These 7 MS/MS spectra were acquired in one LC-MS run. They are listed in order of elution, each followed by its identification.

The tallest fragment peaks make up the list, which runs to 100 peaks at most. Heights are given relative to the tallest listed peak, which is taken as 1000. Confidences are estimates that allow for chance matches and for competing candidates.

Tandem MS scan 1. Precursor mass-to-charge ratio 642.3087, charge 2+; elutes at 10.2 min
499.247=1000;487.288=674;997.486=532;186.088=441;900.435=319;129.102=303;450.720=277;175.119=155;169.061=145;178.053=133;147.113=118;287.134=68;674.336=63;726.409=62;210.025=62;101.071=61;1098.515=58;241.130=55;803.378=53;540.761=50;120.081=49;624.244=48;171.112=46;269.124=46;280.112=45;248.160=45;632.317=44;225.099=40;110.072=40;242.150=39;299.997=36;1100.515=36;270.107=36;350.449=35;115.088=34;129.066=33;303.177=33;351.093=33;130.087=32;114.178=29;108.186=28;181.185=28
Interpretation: GQTPPESHFQR
P(correct): 99%
Precursor mass error: -2.0 ppm
Fragment annotation:
m/z 175.119: y1
m/z 303.177: y2
m/z 674.336: y5
m/z 803.378: y6
m/z 900.435: y7
m/z 450.720: y7^2
m/z 997.486: y8
m/z 499.247: y8^2
m/z 186.088: b2
m/z 287.134: b3
m/z 540.761: y9-H2O^2
m/z 169.061: b2-NH3
m/z 269.124: b3-H2O
m/z 270.107: b3-NH3
m/z 225.099: internal SH
m/z 101.071: Q immonium
m/z 110.072: H immonium
m/z 120.081: F immonium

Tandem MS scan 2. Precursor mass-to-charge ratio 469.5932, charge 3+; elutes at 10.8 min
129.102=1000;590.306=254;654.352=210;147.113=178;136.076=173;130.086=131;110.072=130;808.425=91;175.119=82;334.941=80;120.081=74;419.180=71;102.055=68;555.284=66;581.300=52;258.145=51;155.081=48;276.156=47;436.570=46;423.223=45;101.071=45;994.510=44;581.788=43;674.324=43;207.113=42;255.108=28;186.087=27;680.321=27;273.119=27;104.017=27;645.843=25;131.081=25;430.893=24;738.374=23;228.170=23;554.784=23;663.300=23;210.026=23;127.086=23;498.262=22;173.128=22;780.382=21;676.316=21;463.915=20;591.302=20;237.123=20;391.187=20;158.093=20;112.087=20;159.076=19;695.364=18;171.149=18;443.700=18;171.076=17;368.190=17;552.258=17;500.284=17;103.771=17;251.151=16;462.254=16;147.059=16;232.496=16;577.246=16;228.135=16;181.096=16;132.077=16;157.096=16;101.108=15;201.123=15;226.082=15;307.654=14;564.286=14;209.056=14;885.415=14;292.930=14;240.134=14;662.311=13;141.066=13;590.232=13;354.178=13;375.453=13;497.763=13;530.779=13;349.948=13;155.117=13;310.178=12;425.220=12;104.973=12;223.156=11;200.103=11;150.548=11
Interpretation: VKANSVKQEFEK
P(correct): 99%
Precursor mass error: +0.9 ppm
Fragment annotation:
m/z 147.113: y1
m/z 276.156: y2
m/z 423.223: y3
m/z 552.258: y4
m/z 680.321: y5
m/z 808.425: y6
m/z 994.510: y8
m/z 497.763: y8^2
m/z 554.784: y9^2
m/z 590.306: y10^2
m/z 654.352: y11^2
m/z 436.570: y11^3
m/z 228.170: b2
m/z 500.284: b5
m/z 129.102: y1-H2O
m/z 130.086: y1-NH3
m/z 258.145: y2-H2O
m/z 662.311: y5-H2O
m/z 663.300: y5-NH3
m/z 581.300: y10-H2O^2
m/z 581.788: y10-NH3^2
m/z 645.843: y11-NH3^2
m/z 463.915: precursor-NH3^3
m/z 255.108: internal ANS-H2O
m/z 273.119: internal ANS
m/z 101.071: Q immonium
m/z 101.108: K immonium
m/z 102.055: E immonium
m/z 120.081: F immonium

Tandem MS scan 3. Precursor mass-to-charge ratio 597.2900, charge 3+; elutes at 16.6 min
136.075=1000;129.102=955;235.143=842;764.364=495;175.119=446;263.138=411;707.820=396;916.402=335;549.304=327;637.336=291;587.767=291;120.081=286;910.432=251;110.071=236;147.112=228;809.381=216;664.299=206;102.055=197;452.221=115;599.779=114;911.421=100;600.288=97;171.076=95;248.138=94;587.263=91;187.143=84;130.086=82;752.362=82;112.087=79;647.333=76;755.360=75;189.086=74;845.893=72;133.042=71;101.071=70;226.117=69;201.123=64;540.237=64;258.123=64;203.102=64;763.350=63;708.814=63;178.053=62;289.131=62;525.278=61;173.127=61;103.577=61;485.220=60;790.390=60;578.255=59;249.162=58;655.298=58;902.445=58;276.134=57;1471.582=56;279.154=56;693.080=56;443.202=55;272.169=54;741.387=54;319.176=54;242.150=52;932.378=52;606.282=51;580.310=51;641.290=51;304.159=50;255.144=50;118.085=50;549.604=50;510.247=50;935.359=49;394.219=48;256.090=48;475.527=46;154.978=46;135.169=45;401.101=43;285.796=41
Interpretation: VYLSEC(cam)KTGN(deam)GKNYR
P(correct): 99%
Precursor mass error: +0.9 ppm
Fragment annotation:
m/z 175.119: y1
m/z 452.221: y3
m/z 580.310: y4
m/z 637.336: y5
m/z 319.176: y5^2
m/z 752.362: y6
m/z 809.381: y7
m/z 910.432: y8
m/z 599.779: y10^2
m/z 664.299: y11^2
m/z 707.820: y12^2
m/z 764.364: y13^2
m/z 845.893: y14^2
m/z 263.138: b2
m/z 655.298: y11-H2O^2
m/z 755.360: y13-H2O^2
m/z 235.143: a2
m/z 173.127: internal LS-CO
m/z 201.123: internal LS
m/z 289.131: internal C(cam)K
m/z 102.055: E immonium
m/z 112.087: R-NH3 immonium
m/z 133.042: C(cam) immonium
m/z 136.075: Y immonium

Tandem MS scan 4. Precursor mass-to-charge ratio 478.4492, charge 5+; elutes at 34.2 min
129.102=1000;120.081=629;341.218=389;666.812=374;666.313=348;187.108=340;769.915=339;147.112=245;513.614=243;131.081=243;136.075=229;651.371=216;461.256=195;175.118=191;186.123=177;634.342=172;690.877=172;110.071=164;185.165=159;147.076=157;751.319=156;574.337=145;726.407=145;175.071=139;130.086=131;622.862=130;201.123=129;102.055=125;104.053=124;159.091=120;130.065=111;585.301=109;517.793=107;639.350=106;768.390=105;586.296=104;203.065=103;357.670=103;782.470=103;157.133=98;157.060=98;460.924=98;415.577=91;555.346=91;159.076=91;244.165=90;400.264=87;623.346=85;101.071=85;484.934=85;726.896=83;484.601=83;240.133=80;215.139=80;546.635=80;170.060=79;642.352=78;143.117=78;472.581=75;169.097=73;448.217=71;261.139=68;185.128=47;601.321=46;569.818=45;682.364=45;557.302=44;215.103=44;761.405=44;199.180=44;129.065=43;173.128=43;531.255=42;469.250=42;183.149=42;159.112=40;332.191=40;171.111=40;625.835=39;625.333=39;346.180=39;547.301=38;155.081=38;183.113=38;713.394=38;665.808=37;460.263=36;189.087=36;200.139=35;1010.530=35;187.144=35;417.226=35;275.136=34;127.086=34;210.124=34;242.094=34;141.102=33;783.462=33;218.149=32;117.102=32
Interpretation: GKFN(deam)TSDVSAIEKNKEGLHNAK
P(correct): 99%
Precursor mass error: +0.6 ppm
Fragment annotation:
m/z 147.112: y1
m/z 218.149: y2
m/z 332.191: y3
m/z 469.250: y4
m/z 639.350: y6
m/z 768.390: y7
m/z 1010.530: y9
m/z 569.818: y10^2
m/z 634.342: y11^2
m/z 690.877: y12^2
m/z 460.924: y12^3
m/z 726.407: y13^2
m/z 484.601: y13^3
m/z 769.915: y14^2
m/z 513.614: y14^3
m/z 546.635: y15^3
m/z 186.123: b2
m/z 448.217: b4
m/z 275.136: b5^2
m/z 751.319: b7
m/z 129.102: y1-H2O
m/z 130.086: y1-NH3
m/z 200.139: y2-H2O
m/z 201.123: y2-NH3
m/z 625.333: y11-H2O^2
m/z 682.364: y12-NH3^2
m/z 761.405: y14-NH3^2
m/z 169.097: b2-NH3
m/z 531.255: b5-H2O
m/z 102.055: E immonium
m/z 110.071: H immonium
m/z 120.081: F immonium
m/z 484.934: y13^3 isotope
m/z 625.835: y11-H2O^2 isotope

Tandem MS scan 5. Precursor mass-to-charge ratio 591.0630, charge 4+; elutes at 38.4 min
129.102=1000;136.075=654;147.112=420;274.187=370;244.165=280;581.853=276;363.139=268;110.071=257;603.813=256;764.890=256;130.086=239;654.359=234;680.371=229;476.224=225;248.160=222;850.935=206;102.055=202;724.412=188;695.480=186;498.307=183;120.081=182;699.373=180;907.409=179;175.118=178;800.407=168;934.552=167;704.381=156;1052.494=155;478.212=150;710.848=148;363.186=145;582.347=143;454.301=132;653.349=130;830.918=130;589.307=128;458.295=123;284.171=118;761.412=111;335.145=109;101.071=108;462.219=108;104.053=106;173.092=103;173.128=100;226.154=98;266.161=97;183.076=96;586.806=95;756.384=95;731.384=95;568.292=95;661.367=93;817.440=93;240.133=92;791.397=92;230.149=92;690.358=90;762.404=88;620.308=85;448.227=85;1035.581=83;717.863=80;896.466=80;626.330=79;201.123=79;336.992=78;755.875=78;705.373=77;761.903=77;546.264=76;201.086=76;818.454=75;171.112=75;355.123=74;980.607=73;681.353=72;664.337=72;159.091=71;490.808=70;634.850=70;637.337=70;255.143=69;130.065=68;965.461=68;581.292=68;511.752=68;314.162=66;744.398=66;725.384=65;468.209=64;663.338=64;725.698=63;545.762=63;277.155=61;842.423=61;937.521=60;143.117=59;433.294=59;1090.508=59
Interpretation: KQQLYTAMEERTEEIKVHK
P(correct): 90%
Precursor mass error: +3.0 ppm
Fragment annotation:
m/z 147.112: y1
m/z 284.171: y2
m/z 634.850: y10^2
m/z 699.373: y11^2
m/z 764.890: y12^2
m/z 800.407: y13^2
m/z 850.935: y14^2
m/z 498.307: b4
m/z 661.367: b5
m/z 129.102: y1-H2O
m/z 130.086: y1-NH3
m/z 266.161: y2-H2O
m/z 626.330: y10-NH3^2
m/z 756.384: y12-NH3^2
m/z 791.397: y13-H2O^2
m/z 842.423: y14-NH3^2
m/z 240.133: b2-NH3
m/z 120.081: b2-H2O^2
m/z 744.398: b6-H2O
m/z 586.806: precursor-NH3^4
m/z 101.071: Q immonium
m/z 102.055: E immonium
m/z 104.053: M immonium
m/z 110.071: H immonium
m/z 136.075: Y immonium

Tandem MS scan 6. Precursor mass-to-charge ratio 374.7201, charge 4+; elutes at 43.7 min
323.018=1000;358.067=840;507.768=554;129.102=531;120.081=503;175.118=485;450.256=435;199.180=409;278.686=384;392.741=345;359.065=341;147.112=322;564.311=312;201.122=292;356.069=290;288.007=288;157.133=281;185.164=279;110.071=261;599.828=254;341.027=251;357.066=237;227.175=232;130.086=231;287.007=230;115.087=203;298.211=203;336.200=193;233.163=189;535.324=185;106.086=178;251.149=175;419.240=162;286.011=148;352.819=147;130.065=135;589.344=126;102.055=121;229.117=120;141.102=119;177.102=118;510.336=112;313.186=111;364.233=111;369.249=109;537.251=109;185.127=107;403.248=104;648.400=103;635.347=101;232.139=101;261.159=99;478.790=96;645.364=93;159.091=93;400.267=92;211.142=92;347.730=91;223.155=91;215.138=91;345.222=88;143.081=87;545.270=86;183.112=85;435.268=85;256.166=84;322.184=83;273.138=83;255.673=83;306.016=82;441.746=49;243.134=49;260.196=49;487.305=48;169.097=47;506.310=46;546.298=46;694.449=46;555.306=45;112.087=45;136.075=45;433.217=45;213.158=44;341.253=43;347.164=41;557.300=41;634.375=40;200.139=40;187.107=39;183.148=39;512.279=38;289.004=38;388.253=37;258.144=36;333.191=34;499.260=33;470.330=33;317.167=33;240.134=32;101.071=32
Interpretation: LLAAIDDIDRPKR
P(correct): 99%
Precursor mass error: -0.4 ppm
Fragment annotation:
m/z 175.118: y1
m/z 400.267: y3
m/z 278.686: y4^2
m/z 336.200: y5^2
m/z 392.741: y6^2
m/z 450.256: y7^2
m/z 507.768: y8^2
m/z 564.311: y9^2
m/z 599.828: y10^2
m/z 635.347: y11^2
m/z 227.175: b2
m/z 298.211: b3
m/z 369.249: b4
m/z 441.746: y7-NH3^2
m/z 499.260: y8-NH3^2
m/z 555.306: y9-H2O^2
m/z 199.180: a2
m/z 341.253: a4
m/z 256.166: internal LAA
m/z 112.087: R-NH3 immonium

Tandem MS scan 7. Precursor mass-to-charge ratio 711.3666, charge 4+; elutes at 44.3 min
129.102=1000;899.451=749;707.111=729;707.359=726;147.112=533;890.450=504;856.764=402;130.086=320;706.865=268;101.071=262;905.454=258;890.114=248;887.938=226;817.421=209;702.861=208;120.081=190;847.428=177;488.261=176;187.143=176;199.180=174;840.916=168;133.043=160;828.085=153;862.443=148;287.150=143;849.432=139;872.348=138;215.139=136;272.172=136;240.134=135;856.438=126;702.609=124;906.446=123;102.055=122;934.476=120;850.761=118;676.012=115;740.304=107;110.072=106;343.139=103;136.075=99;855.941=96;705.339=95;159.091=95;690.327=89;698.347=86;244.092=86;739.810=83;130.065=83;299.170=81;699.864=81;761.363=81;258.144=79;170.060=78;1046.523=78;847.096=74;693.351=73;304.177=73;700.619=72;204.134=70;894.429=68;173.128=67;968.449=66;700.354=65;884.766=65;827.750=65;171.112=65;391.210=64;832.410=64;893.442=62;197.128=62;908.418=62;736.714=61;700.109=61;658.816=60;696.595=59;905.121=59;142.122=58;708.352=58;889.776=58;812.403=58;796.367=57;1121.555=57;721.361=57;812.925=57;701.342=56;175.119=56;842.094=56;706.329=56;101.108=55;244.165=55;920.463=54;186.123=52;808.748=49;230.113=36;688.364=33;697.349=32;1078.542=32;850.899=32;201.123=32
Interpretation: FRSPISETQVPRPENEALRESGSQK
P(correct): 99%
Precursor mass error: +0.1 ppm
Fragment annotation:
m/z 147.112: y1
m/z 849.432: y15^2
m/z 676.012: y18^3
m/z 1121.555: y20^2
m/z 847.096: y23^3
m/z 304.177: b2
m/z 391.210: b3
m/z 488.261: b4
m/z 817.421: b7
m/z 1046.523: b9
m/z 812.925: b14^2
m/z 934.476: b16^2
m/z 736.714: b19^3
m/z 808.748: b21^3
m/z 827.750: b22^3
m/z 856.764: b23^3
m/z 899.451: b24^3
m/z 129.102: y1-H2O
m/z 130.086: y1-NH3
m/z 258.144: y2-NH3
m/z 840.916: y15-NH3^2
m/z 890.450: y16-NH3^2
m/z 287.150: b2-NH3
m/z 706.865: precursor-H2O^4
m/z 707.111: precursor-NH3^4
m/z 101.071: Q immonium
m/z 101.108: K immonium
m/z 102.055: E immonium
m/z 120.081: F immonium
m/z 707.359: precursor-NH3^4 isotope
m/z 828.085: b22^3 isotope
m/z 847.428: y23^3 isotope

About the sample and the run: The sample material stems from Homo sapiens. Conditions of this sample: material: ejaculated spermatozoa. Digest: trypsin. The technique used to fragment the peptides was HCD.